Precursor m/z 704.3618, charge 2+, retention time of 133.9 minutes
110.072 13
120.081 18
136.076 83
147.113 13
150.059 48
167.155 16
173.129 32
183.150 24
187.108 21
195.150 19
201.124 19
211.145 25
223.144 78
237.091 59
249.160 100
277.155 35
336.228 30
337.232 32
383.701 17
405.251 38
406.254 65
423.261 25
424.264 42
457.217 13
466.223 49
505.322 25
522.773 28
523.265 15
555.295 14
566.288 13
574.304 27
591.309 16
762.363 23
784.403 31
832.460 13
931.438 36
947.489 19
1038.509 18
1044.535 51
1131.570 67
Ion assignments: 147.113 -> y1 | 423.261 -> y3 | 591.309 -> y5 | 832.460 -> y7 | 947.489 -> y8 | 1044.535 -> y9 | 522.773 -> y9++ | 1131.570 -> y10 | 566.288 -> y10++ | 277.155 -> b2 | 405.251 -> y3-H2O | 249.160 -> a2 | 136.076 -> imm(Y)
Shortlist:
  YISPDQLAD(-18.01)LYK	0.85
  another sequence or form	0.15
Elemental formula: C66H98N14O20; Error: +0.6 ppm; Cleavages seen: 7 of 11; Measured neutral mass: 1406.709 Da

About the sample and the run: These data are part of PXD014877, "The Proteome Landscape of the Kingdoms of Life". The enzyme used for digestion was trypsin. Instrument used: Q Exactive. Fragmentation used: HCD.